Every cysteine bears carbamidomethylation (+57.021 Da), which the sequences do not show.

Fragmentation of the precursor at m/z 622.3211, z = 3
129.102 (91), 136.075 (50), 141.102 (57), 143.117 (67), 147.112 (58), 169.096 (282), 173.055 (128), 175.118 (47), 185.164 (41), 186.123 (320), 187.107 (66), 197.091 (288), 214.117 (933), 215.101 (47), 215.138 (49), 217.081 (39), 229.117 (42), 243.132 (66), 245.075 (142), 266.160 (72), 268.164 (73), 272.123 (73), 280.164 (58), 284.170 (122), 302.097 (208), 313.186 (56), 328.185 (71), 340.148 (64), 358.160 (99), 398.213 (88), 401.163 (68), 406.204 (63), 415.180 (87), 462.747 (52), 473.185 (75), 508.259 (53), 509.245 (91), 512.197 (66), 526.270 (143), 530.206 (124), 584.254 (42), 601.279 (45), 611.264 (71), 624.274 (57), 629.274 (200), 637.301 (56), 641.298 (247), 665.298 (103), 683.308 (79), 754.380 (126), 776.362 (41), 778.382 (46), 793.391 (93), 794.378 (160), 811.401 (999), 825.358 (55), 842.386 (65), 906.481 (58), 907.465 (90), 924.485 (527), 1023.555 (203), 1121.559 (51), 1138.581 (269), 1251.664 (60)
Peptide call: VNVGDELDVIGLDQNHK, 0.99
Modified residues: none | Monoisotopic mass: 1863.9327 Da | Precursor error: +4.7 ppm | Cleavages seen: 13 of 16 | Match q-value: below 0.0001 | Measured neutral mass: 1863.941 Da | Residues the ladder does not order: V1-N2, G4-E6
Peak annotations: y1-H2O 129.102, y1 147.112, internal GD 173.055, a2 186.123, internal DV-CO 187.107, b2-NH3 197.091, b2 214.117, internal DV 215.101, internal EL-CO 215.138, internal DE-CO 217.081, internal LD 229.117, internal EL 243.132, internal DE 245.075, y2-H2O 266.160, internal VGD 272.123, y2 284.170, internal GDE 302.097, b3 313.186, internal LDV 328.185, internal DEL-H2O 340.148, internal DEL 358.160, y3 398.213, internal VGDE 401.163, y7^2 406.204, internal GDEL 415.180, y8^2 462.747, internal DELD 473.185, y4-H2O 508.259, y4-NH3 509.245, y4 526.270, y5-NH3 624.274, y5 641.298, y6 754.380, y7-H2O 793.391, y7-NH3 794.378, y7 811.401, b8-NH3 825.358, b8 842.386, y8-H2O 906.481, y8-NH3 907.465, y8 924.485, y9 1023.555, y10-NH3 1121.559, y10 1138.581, y11 1251.664

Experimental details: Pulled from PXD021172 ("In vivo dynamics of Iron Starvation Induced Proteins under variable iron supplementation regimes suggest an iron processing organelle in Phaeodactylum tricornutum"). Sampled organism(s): Phaeodactylum tricornutum. Experimental condition: material: cells. Proteolytic enzyme: trypsin. Instrument for these spectra: Q Exactive Plus.